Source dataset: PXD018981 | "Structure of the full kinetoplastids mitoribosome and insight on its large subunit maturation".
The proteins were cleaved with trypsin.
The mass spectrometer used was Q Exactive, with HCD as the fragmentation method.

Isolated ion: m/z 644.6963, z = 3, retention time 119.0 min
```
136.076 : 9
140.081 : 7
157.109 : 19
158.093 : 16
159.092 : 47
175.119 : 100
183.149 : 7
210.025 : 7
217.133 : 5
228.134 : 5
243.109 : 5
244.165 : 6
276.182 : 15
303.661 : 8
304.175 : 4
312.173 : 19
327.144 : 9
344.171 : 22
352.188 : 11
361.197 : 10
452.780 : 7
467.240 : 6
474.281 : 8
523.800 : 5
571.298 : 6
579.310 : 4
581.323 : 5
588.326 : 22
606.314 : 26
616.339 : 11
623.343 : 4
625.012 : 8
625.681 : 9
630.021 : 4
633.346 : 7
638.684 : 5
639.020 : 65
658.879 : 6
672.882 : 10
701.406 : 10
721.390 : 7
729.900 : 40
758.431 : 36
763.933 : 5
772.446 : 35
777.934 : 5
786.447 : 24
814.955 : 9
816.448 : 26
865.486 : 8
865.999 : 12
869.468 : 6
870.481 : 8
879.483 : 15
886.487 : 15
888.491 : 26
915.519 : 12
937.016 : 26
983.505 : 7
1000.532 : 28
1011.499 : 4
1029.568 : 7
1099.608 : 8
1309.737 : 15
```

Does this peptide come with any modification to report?
Modifications to report: none.

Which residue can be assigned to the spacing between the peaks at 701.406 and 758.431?
The peaks are 57.025 apart, matching glycine (G) with residue mass 57.021.

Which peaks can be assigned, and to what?
136.076 -> imm(Y), 157.109 -> y1-H2O, 158.093 -> y1-NH3, 159.092 -> imm(W), 175.119 -> y1, 228.134 -> IN internal, 243.109 -> NQ internal, 276.182 -> a2, 303.661 -> b4-NH3²⁺, 304.175 -> b2, 312.173 -> b4²⁺, 344.171 -> y2-NH3, 352.188 -> b5-NH3²⁺, 361.197 -> y2, 467.240 -> b3, 474.281 -> y3, 523.800 -> b8²⁺, 571.298 -> y4-NH3, 579.310 -> b9-NH3²⁺, 588.326 -> y4, 606.314 -> b4-NH3, 616.339 -> b10²⁺, 623.343 -> b4, 638.684 -> precursor-H2O³⁺, 639.020 -> precursor-NH3³⁺, 672.882 -> b11²⁺, 701.406 -> y5, 721.390 -> b12-NH3²⁺, 729.900 -> b12²⁺, 758.431 -> y6, 777.934 -> b13-NH3²⁺, 786.447 -> b13²⁺, 814.955 -> y13²⁺, 816.448 -> b6-NH3, 869.468 -> y7-NH3, 870.481 -> b14-H2O²⁺, 879.483 -> b14²⁺, 886.487 -> y7, 888.491 -> y14²⁺, 915.519 -> b7-NH3, 983.505 -> y8-NH3, 1000.532 -> y8, 1029.568 -> b8-NH3, 1099.608 -> y9, 1309.737 -> y11

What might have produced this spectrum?
RFYRPLVNQGINLWR
Certainty: 99%
Not ruled out: none

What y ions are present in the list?
y1, y2, y3, y4, y5, y6, y7, y8, y9, y11, y13 and y14.

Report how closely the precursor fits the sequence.
Taking 644.6953 as the calculated m/z, the error equals +1.5 ppm.

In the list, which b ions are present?
b2, b3, b4, b8, b10, b11, b12, b13 and b14.